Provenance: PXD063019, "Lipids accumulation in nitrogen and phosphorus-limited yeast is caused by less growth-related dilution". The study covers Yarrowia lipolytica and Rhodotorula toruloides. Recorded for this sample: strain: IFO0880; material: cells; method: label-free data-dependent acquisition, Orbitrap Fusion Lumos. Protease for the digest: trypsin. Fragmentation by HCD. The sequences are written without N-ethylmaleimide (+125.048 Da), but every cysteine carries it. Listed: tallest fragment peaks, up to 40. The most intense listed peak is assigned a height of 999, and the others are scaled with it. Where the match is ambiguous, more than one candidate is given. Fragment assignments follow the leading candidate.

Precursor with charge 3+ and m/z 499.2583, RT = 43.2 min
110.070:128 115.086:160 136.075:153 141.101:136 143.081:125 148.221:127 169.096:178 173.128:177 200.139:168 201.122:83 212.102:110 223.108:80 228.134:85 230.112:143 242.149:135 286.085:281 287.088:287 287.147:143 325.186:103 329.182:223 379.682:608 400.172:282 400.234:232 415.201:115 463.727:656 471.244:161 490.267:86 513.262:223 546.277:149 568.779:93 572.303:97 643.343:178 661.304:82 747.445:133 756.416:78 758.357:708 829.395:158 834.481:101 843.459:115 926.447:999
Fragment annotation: y(4) (546.277) | y(5) (661.304) | y(6) (758.357) | y(6)²⁺ (379.682) | y(7) (829.395) | y(7)²⁺ (415.201) | y(8) (926.447) | y(8)²⁺ (463.727) | y(9)²⁺ (513.262) | b(2) (143.081) | b(3) (230.112) | y(10)-NH3²⁺ (568.779) | b(3)-H2O (212.102) | b(4)-H2O (325.186) | a(2) (115.086) | int. PA-CO (141.101) | int. PA (169.096) | int. SL-CO (173.128) | int. QV-CO (200.139) | int. SL (201.122) | int. QV (228.134) | int. LQ (242.149) | int. SLQ (329.182) | imm(H) (110.070) | imm(Y) (136.075)
Candidates, best first:
- AASLQVPAPDYHAR (0.99)
Modified residues: none | Chemical formula: C66H102N20O20 | Error: -3.2 ppm | Bonds covered: 8 of 13 | Observed mass: 1494.753 Da | Termini: one end was not made by the enzyme